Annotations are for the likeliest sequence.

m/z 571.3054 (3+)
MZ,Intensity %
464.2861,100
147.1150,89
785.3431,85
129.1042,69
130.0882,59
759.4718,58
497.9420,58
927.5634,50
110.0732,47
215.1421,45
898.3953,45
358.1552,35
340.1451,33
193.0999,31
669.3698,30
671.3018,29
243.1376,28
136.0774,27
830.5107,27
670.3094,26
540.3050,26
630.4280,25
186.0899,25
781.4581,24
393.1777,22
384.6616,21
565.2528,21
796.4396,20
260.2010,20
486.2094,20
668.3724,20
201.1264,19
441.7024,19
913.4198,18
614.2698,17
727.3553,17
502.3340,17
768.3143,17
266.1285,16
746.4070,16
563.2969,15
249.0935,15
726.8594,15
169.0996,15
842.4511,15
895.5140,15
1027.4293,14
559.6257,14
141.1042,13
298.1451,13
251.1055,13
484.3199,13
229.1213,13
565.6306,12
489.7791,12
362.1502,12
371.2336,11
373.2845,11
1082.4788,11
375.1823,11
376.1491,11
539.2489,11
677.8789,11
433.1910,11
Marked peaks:
imm. H 110.0732
y1-H2O 129.1042
y1-NH3 130.0882
imm. Y 136.0774
int. PA-CO 141.1042
y1 147.1150
int. PA 169.0996
int. QG 186.0899
a2 193.0999
int. EL-CO 215.1421
int. EL 243.1376
y2 260.2010
int. HQ 266.1285
int. PAE 298.1451
b3-H2O 340.1451
b3 358.1552
y6-H2O²⁺ 371.2336
y3 373.2845
b7-NH3²⁺ 384.6616
b7²⁺ 393.1777
b8-NH3²⁺ 433.1910
b8²⁺ 441.7024
y8²⁺ 464.2861
y4-H2O 484.3199
y13³⁺ 497.9420
y4 502.3340
parent-NH3³⁺ 565.6306
b5 614.2698
y5 630.4280
int. PAEKEL 668.3724
y12-NH3²⁺ 669.3698
b12²⁺ 670.3094
b6 671.3018
y12²⁺ 677.8789
b13²⁺ 726.8594
b13²⁺ isotope 727.3553
y13²⁺ 746.4070
y6 759.4718
b7-NH3 768.3143
b7 785.3431
y7 830.5107
y8 927.5634
b10 1082.4788
Sequence: GYHQQGNPAEKELIK
Estimated confidence: very strong, 99%
Modified residues: none; Formula: C75H118N22O24; Error: +14.8 ppm; Share of listed intensity explained: 78%; Bond coverage: 12 of 14; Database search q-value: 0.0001; Protein match: 4-hydroxy-tetrahydrodipicolinate reductase (dapB, A0AAW8RC32); Position in protein: 177-191; Precursor neutral mass: 1710.894 Da; Order not shown by the fragments: G1-Y2

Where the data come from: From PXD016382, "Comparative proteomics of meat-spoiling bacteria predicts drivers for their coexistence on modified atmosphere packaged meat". Experimental condition: material: bacterial cells; medium: meat simulation medium; time: exponential growth phase. Digestion was done with trypsin. For these measurements the instrument was Q Exactive HF-X and fragmentation was done by HCD.